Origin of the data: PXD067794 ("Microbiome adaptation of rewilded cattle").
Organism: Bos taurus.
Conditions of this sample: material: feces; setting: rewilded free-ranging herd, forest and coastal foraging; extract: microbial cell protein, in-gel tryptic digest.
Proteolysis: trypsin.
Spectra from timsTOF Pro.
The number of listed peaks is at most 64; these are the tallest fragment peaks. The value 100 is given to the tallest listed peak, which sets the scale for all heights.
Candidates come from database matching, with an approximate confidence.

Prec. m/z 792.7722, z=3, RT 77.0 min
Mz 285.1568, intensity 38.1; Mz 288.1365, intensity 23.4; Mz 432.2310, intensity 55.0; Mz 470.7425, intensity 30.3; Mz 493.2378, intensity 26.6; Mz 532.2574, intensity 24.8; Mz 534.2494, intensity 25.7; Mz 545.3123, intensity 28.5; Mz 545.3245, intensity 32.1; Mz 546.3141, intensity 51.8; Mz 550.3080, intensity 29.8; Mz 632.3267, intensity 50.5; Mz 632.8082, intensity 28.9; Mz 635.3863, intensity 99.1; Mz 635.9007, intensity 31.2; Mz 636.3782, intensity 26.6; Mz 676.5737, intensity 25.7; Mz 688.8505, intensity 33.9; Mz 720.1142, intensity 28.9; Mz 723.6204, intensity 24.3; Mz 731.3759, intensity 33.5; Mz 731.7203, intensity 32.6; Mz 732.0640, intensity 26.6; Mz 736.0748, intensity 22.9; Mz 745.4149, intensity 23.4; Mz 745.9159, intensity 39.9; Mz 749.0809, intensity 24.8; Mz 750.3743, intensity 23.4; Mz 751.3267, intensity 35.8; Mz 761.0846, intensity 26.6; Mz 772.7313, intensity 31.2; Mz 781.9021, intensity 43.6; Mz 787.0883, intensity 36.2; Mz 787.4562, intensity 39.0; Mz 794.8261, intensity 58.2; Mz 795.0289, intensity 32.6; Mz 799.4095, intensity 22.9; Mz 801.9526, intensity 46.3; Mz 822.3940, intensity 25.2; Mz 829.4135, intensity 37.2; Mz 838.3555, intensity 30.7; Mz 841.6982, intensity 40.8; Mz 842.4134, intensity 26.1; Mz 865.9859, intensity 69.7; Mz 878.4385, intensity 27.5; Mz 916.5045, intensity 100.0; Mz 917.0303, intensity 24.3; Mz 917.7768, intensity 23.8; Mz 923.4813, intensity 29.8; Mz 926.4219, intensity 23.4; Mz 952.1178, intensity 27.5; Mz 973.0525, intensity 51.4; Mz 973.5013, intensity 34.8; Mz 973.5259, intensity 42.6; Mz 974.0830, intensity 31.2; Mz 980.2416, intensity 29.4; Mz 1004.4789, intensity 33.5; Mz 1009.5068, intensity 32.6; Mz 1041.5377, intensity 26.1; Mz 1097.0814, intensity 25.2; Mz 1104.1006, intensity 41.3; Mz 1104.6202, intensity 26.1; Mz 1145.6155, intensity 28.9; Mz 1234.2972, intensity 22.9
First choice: VANFITQILLRPGASDLTGSFR
Certainty: 90%
Other possibilities: none in contention
Molecular formula: C107H174N30O31; Mass error: -0.6 ppm; Cleavages seen: 9 of 21; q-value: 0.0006; Species: Bos taurus; Residues the ladder does not order: V1-A2, P12-R22
Fragment assignments: 285.1568 is b3+, 432.2310 is b4+, 545.3123 is b5+, 632.3267 is y12++, 635.3863 is b11++, 736.0748 is y20+++, 745.4149 is y14++, 745.9159 is y14++ isotope, 787.0883 is prec-NH3+++, 801.9526 is y15++, 865.9859 is y16++, 916.5045 is y17++, 973.0525 is y18++